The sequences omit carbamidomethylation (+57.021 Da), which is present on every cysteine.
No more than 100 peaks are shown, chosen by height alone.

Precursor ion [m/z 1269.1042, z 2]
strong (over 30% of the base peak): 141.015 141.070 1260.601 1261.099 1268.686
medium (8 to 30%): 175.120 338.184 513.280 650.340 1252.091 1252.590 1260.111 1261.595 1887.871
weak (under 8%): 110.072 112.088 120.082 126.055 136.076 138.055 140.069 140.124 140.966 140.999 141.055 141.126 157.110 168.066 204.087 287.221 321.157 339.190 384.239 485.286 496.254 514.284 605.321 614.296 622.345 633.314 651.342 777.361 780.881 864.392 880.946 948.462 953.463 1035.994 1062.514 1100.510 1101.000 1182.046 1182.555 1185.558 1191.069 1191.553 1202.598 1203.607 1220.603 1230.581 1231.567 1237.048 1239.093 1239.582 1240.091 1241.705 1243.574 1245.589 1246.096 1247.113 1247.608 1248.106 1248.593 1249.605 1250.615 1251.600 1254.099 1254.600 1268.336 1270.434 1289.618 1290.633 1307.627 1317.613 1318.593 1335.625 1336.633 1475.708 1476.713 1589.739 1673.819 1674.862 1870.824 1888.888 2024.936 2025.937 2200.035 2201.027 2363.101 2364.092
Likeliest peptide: RLNEHPSNNWSPQLSYFEYR
Match probability: 0.99
Mods: none; Molecular formula: C114H161N33O34; Calculated mass: 2536.1884 Da; Cleavages seen: 15 of 19; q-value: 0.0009; Specificity: one end was not made by the enzyme
Fragment assignments: y1 +R (175.120), y2 +Y (338.184), y4 +FE (614.296), y5 +Y (777.361), y6 +S (864.392), y9 +PQL (1202.598), y10 +S (1289.618), y11 +W (1475.708), y12 +N (1589.739), y15 +PSN (1887.871), y16 +H (2024.936), y19^2 +LNE (1191.069), b3 +RLN (384.239), b4 +E (513.280), b5 +H (650.340), b8 +PSN (948.462), b9 +N (1062.514), b11 +WS (1335.625), b13^2 +PQ (780.881), b14 +L (1673.819), b15^2 +S (880.946), b17^2 +YF (1035.994), b18 +E (2200.035), b18^2 (1100.510), b19 +Y (2363.101), b19^2 (1182.046), y1-H2O (157.110), y2-NH3 (321.157), y9-NH3 (1185.558), y15-NH3 (1870.824), b4-NH3 (496.254), b5-NH3 (633.314), b10-H2O (1230.581), b10-NH3 (1231.567), b11-H2O (1317.613), b11-NH3 (1318.593), b16-H2O^2 (953.463), a4 (485.286), a5 (622.345), a11 (1307.627), p-H2O^2 (1260.111), p-NH3^2 (1260.601), imm. H (110.072), imm. R-NH3 (112.088), imm. F (120.082), imm. Y (136.076), y2 13C (339.190), b4 13C (514.284), b5 13C (651.342), b19^2 13C (1182.555), y9 13C (1203.607), p-NH3^2 13C (1261.099), p-NH3^2 13C2 (1261.595), b11 13C (1336.633), y11 13C (1476.713), y15 13C (1888.888), y16 13C (2025.937), b18 13C (2201.027), b19 13C (2364.092)

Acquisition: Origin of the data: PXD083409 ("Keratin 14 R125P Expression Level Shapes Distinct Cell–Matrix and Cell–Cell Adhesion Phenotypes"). The specimen is from Homo sapiens. Sample details: material: integrin adhesion complexes from keratinocytes; time: 72 h culture; extract: DTBP-crosslinked integrin adhesion complex isolation, in-gel trypsin digestion. The peptides come from proteins digested with trypsin. The data come from Q Exactive HF.